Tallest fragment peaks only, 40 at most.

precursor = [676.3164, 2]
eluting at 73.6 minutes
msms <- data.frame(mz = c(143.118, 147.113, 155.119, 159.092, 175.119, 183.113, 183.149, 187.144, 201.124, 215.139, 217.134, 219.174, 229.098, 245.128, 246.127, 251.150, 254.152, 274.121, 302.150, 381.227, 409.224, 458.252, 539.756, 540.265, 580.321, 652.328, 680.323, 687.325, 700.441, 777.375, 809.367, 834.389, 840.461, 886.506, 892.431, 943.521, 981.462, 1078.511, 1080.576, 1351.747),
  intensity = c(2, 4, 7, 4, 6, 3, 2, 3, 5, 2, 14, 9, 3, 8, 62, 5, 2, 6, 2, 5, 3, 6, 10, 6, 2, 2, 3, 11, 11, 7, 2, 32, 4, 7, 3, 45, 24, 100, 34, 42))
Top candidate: C[Carbamidomethyl]LPFFNDRPW (99%)
Modifications: carbamidomethylation on C1
Theoretical neutral mass: 1350.6179 Da
Protein match: Laminin subunit gamma-1 (LAMC1, P11047)
Measured neutral mass: 1350.618 Da
Peak identities: 302.15 [y2], 458.25 [y3], 687.33 [y5], 834.39 [y6], 981.46 [y7], 1078.51 [y8], 539.76 [y8^2], 274.12 [b2], 246.13 [a2], 217.13 [PF-CO internal], 245.13 [PF internal], 159.09 [imm W]

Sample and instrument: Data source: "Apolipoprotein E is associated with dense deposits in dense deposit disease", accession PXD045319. The sample derives from Homo sapiens. Conditions of this sample: material: laser-microdissected glomeruli (FFPE kidney biopsy); clinical group: C3 glomerulonephritis. Peptides were generated by digestion with trypsin.